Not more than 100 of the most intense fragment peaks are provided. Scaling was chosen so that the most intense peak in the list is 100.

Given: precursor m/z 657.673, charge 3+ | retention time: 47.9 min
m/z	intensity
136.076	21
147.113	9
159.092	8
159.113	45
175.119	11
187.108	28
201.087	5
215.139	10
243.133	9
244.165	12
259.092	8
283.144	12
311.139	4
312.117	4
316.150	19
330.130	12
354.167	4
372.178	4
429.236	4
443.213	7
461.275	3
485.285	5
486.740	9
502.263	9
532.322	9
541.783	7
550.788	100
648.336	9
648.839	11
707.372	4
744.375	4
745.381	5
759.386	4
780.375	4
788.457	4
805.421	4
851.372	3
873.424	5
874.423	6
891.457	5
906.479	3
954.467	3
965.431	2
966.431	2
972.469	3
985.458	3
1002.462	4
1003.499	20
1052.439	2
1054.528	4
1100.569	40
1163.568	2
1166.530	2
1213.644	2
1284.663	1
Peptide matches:
#1 SVELEEALPPTSADGTARK - very strong
PTMs: none
Chemical formula: C83H139N23O32
Calculated monoisotopic mass: 1969.9956 Da
Bond coverage: 11 of 18
Fragment ions: 550.788: y11^2+; 159.113: a2; 1100.569: y11; 187.108: b2; 316.150: b3; 330.130: internal EEA; 215.139: internal EL-CO; 502.263: y10^2+; 147.113: y1; 243.133: internal EL; 532.322: y5; 259.092: internal EE; 443.213: internal LEEA; 541.783: y11-H2O^2+; 201.087: internal EA; 372.178: internal ELE; 312.117: internal EEA-H2O; 707.372: y14^2+; 805.421: y8; 354.167: internal ELE-H2O; 429.236: b4; 906.479: y9; 1213.644: y12

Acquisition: Origin (species): Mus musculus. Recorded for this sample: material: nuclear extract; extract: GFP-trap immunoprecipitate. Proteins were subjected to digestion with trypsin. The peptide ions were fragmented by HCD; the mass spectrometer was Q Exactive HF-X.